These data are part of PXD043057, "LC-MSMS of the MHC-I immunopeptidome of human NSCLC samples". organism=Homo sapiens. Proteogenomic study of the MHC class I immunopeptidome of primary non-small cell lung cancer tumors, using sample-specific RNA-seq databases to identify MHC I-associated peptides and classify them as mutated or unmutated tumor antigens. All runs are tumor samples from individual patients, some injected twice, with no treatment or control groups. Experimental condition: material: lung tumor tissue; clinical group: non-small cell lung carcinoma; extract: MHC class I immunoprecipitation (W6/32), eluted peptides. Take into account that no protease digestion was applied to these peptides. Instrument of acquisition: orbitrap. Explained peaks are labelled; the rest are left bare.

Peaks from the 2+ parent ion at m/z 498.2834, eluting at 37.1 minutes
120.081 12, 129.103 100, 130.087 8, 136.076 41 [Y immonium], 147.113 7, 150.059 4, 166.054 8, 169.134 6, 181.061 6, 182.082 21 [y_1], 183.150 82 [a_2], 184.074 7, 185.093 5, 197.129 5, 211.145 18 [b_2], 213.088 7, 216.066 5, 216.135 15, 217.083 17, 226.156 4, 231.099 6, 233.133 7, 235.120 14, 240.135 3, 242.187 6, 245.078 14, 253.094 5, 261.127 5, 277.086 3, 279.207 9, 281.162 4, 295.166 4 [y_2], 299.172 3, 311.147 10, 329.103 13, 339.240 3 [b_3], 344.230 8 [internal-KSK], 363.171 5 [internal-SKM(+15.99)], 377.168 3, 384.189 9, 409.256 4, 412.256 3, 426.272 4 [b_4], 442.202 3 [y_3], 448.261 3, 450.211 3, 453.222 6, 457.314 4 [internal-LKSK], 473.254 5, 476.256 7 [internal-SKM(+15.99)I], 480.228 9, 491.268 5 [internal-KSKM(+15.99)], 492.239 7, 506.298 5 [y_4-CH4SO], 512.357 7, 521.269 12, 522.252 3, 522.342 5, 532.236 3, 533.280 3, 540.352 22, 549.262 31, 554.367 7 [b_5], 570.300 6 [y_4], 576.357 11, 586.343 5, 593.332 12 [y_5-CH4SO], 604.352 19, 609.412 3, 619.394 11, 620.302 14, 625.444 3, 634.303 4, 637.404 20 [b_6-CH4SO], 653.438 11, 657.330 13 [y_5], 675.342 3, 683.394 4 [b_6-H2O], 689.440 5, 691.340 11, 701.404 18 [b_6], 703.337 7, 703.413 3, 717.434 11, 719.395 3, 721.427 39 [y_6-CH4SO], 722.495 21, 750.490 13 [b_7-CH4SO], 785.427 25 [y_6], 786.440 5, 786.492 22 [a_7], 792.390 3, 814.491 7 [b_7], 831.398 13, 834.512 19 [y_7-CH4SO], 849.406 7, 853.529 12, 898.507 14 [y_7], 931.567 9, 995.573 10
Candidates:
1. PLKSKM(+15.99)IY	near certain, 99%
Mods: oxidation on M6 | Precursor mass error: +0.1 ppm | Bonds covered: 7 of 7 | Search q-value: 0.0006 | Measured neutral mass: 994.552 Da